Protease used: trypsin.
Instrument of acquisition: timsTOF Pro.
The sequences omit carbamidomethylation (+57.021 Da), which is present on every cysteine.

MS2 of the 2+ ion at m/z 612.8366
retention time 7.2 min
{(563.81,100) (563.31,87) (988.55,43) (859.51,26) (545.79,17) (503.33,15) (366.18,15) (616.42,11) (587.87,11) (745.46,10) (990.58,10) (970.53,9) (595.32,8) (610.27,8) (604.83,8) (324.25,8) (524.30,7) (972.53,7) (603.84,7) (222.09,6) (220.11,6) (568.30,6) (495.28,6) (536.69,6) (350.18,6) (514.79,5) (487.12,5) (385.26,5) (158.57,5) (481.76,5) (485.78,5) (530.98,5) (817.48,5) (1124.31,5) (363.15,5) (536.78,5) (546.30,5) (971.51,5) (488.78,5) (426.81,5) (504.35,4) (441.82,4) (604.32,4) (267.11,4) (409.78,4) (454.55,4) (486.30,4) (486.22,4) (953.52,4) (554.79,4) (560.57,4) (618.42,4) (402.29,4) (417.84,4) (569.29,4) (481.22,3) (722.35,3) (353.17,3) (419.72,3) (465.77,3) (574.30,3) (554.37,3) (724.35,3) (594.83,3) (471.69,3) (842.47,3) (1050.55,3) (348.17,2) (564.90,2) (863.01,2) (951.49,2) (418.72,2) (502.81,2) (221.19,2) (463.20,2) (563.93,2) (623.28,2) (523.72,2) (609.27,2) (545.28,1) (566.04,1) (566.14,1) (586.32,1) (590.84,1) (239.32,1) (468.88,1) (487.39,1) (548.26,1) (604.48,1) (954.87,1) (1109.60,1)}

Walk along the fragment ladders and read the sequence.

Converting the precursor at m/z 612.8366 (2+) to neutral mass gives 1223.659 Da.

Here is the y series, read from the C-terminus and starting from water plus a proton (19.018):
y(n) 402.29: +383.27 = an unassigned stretch
y(n) 503.33: +101.04 = T
y(n) 616.42: +113.09 = L/I
y(n) 745.46: +129.04 = E
y(n) 859.51: +114.05 = N
y(n) 988.55: +129.04 = E
Step from the final y ion to the whole peptide (MH+): 236.12 = tentatively H + V, order unknown

b ladder, starting at 1.007 for a proton, read from the N-terminus:
b(n) 366.18: +365.17 = an unassigned stretch
b(n) 609.27: +243.09 = tentatively D + Q, or E + N, or G + W, order unknown
b(n) 722.35: +113.08 = L/I
b(n) 951.49: +229.14 = tentatively K + T, order unknown
b(n) 1050.55: +99.06 = V
Spacing between the final b ion and MH+ minus water: 156.11 = R

Joining the ladders at b 951.49 and y 402.29: 128.11 = K

That gives (236.12 Da)ENELTKVR; these steps do not settle the rest. Leu and Ile weigh the same, so both are written L.

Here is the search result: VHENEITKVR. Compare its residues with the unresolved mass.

VH accounts for the 236.12 gap (calc. 236.127).
The peptide's calculated mass is 1223.662 Da.

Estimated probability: 0.99
Peak annotations: 402.29 y3, 503.33 y4, 616.42 y5, 745.46 y6, 859.51 y7, 988.55 y8, 563.31 y9²⁺, 366.18 b3, 609.27 b5, 722.35 b6, 951.49 b8, 1050.55 b9, 385.26 y3-NH3, 486.30 y4-NH3, 842.47 y7-NH3, 970.53 y8-H2O, 971.51 y8-NH3, 554.79 y9-NH3²⁺, 348.17 b3-H2O, 463.20 b4-NH3, 353.17 b6-NH3²⁺, 603.84 prec-H2O²⁺, 604.32 prec-NH3²⁺, 267.11 HE internal, 486.22 ENEI internal, 563.81 y9²⁺ M+1